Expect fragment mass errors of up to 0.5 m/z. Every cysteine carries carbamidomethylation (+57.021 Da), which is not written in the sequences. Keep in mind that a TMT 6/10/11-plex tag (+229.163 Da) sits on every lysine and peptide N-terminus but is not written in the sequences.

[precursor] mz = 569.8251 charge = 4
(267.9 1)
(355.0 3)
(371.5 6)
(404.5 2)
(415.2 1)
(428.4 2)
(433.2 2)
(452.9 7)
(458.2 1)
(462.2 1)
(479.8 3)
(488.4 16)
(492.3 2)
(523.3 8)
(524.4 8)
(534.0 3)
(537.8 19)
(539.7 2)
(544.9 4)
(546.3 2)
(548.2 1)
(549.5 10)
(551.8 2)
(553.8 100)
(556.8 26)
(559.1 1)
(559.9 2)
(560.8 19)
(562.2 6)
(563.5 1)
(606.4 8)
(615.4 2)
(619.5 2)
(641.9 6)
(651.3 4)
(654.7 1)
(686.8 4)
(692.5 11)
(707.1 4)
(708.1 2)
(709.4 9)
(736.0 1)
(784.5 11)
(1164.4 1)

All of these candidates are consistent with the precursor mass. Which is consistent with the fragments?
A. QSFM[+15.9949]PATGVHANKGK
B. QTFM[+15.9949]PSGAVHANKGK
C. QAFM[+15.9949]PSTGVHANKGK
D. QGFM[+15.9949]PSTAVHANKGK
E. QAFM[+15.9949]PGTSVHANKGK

The answer is QGFM[+15.9949]PSTAVHANKGK, option D. Matching the b and y ions to the spectrum gives 12 for A, 13 for B, 11 for C, 21 for D and 11 for E.

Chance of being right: 99%
Explained peaks:
- 452.9: y4++
- 488.4: y5++
- 556.8: y6++
- 562.2: b3+
- 606.4: y7++
- 641.9: y8++
- 651.3: b10++
- 686.8: b11++
- 692.5: y9++
- 709.4: b4+
- 784.5: y11++